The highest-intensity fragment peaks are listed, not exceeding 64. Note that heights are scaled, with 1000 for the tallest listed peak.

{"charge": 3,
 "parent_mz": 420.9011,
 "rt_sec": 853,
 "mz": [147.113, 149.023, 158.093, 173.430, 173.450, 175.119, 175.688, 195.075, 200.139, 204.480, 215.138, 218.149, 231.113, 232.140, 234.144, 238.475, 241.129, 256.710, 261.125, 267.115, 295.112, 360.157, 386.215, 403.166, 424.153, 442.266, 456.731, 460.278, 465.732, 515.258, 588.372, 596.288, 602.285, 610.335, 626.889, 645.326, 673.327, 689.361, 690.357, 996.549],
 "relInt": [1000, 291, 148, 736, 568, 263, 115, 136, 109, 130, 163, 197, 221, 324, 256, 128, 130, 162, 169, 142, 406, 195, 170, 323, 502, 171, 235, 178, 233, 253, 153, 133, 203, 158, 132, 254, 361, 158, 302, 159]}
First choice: TRQESAKELAK - 99%
Elemental formula: C52H93N17O19; Mass error: -1.5 ppm; Explained intensity: 34%; Bond coverage: 8 of 10; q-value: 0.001; Taxon: Clostridioides difficile; Observed mass: 1259.681 Da; Order not fixed by the main ion series: T1-Q3
Assignments: 147.113 = y1; 200.139 = y2-H2O; 218.149 = y2; 241.129 = b2-NH3; 386.215 = b3; 442.266 = y4-H2O; 456.731 = b8-H2O++; 460.278 = y4; 465.732 = b8++; 515.258 = b4; 588.372 = y5; 602.285 = b5; 673.327 = b6

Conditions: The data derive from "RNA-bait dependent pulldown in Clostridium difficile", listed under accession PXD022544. The sample was obtained from Clostridioides difficile 630. RNA-binding proteins of Clostridium difficile strain 630 were captured from cell lysate with biotinylated bait RNAs on streptavidin beads and identified by mass spectrometry. Sample details: strain: 630; material: cell lysate; extract: RNA-bait pull-down eluate (streptavidin beads). The digestion used trypsin. Spectra were acquired by HCD fragmentation; the instrument was Orbitrap Fusion.